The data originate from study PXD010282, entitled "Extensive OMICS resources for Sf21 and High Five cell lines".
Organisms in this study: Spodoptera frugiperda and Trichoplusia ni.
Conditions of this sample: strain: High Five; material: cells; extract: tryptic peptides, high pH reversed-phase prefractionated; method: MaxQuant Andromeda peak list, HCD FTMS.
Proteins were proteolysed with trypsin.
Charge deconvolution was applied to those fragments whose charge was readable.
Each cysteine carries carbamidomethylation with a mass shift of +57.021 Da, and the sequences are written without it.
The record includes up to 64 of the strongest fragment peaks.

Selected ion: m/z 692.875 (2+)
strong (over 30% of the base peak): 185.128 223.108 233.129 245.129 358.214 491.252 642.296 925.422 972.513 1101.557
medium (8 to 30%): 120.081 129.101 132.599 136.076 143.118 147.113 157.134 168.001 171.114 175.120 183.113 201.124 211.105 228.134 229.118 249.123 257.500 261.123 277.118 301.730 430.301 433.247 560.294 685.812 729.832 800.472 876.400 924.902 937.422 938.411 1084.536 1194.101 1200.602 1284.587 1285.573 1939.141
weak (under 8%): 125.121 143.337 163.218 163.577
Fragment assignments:
ion	m/z
y(1) +R	175.12
y(7)	800.47
y(9) +GD	972.51
y(10) +E	1101.56
b(2) +LA	185.13
y(10)-17	1084.54
a(2)	157.13
Peptide: LAVEGDANVDLLR (90%)
Modified residues: none | Explained intensity: 27% | Backbone bonds with an ion: 5 of 12 | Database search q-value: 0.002 | From protein: Nuclear pore membrane glycoprotein 210 (LOC113491631, A0A7E5V897) | Location: 362-374 | Neutral mass: 1383.735 Da | Order not shown by the fragments: L1-A2, G5-D6, A7-L12